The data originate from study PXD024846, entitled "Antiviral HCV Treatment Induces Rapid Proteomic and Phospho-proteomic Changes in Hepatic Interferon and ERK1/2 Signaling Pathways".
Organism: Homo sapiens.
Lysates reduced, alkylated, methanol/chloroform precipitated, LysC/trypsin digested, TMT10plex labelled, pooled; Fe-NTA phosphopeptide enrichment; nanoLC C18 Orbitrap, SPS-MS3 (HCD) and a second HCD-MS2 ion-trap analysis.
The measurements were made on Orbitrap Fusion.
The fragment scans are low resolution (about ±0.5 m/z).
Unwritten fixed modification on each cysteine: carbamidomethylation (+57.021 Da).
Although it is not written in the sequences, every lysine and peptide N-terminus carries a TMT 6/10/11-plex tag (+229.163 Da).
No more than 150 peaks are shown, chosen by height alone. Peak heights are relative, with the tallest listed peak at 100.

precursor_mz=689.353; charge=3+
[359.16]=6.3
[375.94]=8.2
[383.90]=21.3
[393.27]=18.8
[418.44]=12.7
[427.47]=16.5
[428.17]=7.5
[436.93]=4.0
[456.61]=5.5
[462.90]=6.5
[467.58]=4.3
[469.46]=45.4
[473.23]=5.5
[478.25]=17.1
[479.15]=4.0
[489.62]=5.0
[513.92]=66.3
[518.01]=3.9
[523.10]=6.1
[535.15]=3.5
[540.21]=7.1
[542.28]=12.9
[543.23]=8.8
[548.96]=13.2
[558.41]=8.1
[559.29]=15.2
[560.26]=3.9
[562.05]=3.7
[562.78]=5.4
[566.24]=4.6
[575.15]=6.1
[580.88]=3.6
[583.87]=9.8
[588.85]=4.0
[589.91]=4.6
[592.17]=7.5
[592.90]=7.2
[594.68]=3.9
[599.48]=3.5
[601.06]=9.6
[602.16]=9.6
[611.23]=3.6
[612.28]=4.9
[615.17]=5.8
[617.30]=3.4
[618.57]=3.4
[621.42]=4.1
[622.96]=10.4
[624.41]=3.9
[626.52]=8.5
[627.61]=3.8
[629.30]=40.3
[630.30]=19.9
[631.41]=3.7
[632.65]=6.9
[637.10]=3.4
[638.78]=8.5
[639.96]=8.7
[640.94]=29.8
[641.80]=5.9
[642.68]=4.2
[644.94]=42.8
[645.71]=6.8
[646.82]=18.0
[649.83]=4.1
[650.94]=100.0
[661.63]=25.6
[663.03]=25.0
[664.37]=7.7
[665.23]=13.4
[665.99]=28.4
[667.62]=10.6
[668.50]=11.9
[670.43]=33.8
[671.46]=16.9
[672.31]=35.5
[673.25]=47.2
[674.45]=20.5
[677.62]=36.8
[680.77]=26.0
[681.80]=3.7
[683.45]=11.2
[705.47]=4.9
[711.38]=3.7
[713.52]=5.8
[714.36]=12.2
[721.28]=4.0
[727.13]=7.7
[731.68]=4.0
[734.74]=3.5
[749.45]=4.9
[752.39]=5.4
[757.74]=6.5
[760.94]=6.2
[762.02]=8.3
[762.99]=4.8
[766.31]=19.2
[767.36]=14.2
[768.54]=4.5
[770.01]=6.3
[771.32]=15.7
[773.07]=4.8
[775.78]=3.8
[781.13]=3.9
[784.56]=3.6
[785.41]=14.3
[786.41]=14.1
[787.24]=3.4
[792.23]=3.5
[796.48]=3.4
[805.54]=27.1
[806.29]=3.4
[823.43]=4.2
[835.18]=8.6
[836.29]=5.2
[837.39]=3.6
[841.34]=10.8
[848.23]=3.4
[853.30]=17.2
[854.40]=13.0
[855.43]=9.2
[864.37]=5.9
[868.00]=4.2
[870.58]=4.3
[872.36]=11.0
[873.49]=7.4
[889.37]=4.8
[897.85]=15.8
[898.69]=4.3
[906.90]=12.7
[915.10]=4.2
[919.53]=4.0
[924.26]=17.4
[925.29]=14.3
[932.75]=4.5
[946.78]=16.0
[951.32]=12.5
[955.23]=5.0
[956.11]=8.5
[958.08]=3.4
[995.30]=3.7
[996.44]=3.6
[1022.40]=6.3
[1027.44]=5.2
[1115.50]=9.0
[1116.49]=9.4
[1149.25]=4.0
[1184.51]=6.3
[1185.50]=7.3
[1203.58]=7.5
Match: SLEIISTAASHSNS[Phospho]AIR (85%) / SLEIISTAASHS[Phospho]NSAIR (10%)
Same sequence; the site is what is uncertain.
Molecular formula: C81[13C]4H146N24[15N]O32P; Theoretical neutral mass: 2065.0408 Da; Cleavages seen: 9 of 16; Taxon: Homo sapiens; Precursor neutral mass: 2065.037 Da
Assignments, taking the likeliest candidate: 513.92 -> b8-H2O^2 or y15-H3PO4^3 | 629.30 -> y6-H3PO4 | 672.31 -> b4 | 670.43 -> b11^2 | 805.54 -> b14-H3PO4^2 | 630.30 -> y6-H3PO4 iso1 | 766.31 -> y7-H3PO4 | 946.78 -> b16^2 | 559.29 -> b3 | 785.41 -> b5 | 548.96 -> y11-H3PO4^2 | 542.28 -> y5-H3PO4 | 951.32 -> y8 | 683.45 -> parent-H2O^3 | 872.36 -> b6 | 602.16 -> b10^2 | 558.41 -> b9^2 | 873.49 -> b6 iso1 | 1022.40 -> y9 | 864.37 -> y7 | 560.26 -> b3 iso1